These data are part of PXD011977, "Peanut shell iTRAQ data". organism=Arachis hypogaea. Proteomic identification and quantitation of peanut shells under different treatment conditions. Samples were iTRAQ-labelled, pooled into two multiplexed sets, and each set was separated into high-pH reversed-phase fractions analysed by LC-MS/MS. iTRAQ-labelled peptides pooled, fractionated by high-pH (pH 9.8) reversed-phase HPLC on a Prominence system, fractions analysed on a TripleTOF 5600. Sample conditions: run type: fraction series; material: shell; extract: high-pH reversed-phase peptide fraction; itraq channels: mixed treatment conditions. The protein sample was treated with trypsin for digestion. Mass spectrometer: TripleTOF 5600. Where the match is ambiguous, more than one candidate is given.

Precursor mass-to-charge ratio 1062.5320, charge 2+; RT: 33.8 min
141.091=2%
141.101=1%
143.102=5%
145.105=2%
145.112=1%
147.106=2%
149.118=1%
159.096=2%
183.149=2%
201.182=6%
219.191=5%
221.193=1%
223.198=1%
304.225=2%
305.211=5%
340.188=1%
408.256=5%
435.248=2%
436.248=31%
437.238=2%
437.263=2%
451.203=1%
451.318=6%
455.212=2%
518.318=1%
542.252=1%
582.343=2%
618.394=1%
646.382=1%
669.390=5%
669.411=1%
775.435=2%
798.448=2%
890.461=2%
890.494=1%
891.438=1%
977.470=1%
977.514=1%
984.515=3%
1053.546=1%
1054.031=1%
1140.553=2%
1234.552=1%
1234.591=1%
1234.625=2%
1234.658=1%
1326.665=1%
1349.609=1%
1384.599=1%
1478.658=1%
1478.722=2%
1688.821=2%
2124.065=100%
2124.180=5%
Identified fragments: 451.32: y1 | 669.39: y3 | 798.45: y4 | 984.52: y5 | 1234.63: y7 | 1349.61: y8 | 1478.66: y9 | 1688.82: y11 | 436.25: b1 | 646.38: b3 | 775.44: b4 | 890.46: b5 | 1140.55: b7 | 408.26: a1 | 618.39: a3 | 1053.55: precursor-H2O++ | 1054.03: precursor-NH3++ | 2124.07: precursor | 340.19: PLE internal | 455.21: PLED internal | 305.21: tag ion
Likeliest peptide: [+304.2054]-MPLEDSYWESMK[+304.2054] - very high, 99%
Mass error: -1.6 ppm | Matched intensity: 73% | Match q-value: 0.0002